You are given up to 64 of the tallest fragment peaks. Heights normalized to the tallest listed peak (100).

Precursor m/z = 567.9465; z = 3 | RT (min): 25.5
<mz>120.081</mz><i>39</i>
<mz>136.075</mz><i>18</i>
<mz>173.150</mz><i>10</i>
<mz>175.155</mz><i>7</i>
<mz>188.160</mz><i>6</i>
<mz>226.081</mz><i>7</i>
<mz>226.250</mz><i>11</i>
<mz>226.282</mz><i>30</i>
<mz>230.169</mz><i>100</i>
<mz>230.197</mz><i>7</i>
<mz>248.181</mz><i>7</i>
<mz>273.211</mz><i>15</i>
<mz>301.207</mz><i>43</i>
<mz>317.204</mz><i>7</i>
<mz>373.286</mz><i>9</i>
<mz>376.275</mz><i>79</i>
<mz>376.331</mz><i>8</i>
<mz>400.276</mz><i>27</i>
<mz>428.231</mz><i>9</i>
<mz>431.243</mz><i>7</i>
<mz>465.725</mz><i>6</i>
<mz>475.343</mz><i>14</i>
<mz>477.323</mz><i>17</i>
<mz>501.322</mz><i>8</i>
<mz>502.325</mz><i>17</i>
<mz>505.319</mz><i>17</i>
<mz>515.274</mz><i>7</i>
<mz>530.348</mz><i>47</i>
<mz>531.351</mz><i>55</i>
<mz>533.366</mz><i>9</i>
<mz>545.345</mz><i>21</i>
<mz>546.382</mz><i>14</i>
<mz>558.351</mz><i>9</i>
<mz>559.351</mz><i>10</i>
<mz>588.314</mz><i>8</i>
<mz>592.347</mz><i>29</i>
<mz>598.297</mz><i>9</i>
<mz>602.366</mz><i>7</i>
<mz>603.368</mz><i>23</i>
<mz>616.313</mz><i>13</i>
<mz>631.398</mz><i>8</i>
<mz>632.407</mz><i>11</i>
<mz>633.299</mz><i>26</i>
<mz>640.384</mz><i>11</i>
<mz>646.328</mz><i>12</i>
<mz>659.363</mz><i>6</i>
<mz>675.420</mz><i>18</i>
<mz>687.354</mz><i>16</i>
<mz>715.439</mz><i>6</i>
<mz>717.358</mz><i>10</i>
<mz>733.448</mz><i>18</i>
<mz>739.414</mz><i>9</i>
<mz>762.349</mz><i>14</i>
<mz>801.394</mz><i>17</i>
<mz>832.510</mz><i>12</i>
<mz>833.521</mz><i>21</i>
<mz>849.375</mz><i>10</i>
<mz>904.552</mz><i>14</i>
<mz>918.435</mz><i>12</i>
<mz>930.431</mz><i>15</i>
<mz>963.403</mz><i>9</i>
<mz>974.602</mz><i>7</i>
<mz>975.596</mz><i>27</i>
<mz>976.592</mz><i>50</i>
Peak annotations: 376.275 y1 +K(tmt), 505.319 y2 +E, 592.347 y3 +S, 739.414 y4 +F, 317.204 b1 +(tmt)-S, 431.243 b2 +N, 633.299 b4 +SD, 762.349 b5 +E, 849.375 b6 +S, 963.403 b7 +N, 120.081 imm F, 230.169 whole tag
Best hit: (tmt)-SNSDESNFSEK(tmt) - 99%
Chemical formula: C65[13C]8H114N16[15N]2O28 | Precursor error: -4.8 ppm | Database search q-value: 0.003 | Protein match: B-cell lymphoma/leukemia 10 (BCL10, O95999) | Taxon: Homo sapiens | Residues the ladder does not order: S3-D4

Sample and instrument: Sample species: Homo sapiens. Sample details: strain: SaOS-2; material: osteosarcoma cells; tmt mix: MST4 overexpression and empty vector control, three replicates each. Digestion: trypsin. Instrument: Orbitrap Fusion (fragmentation by HCD).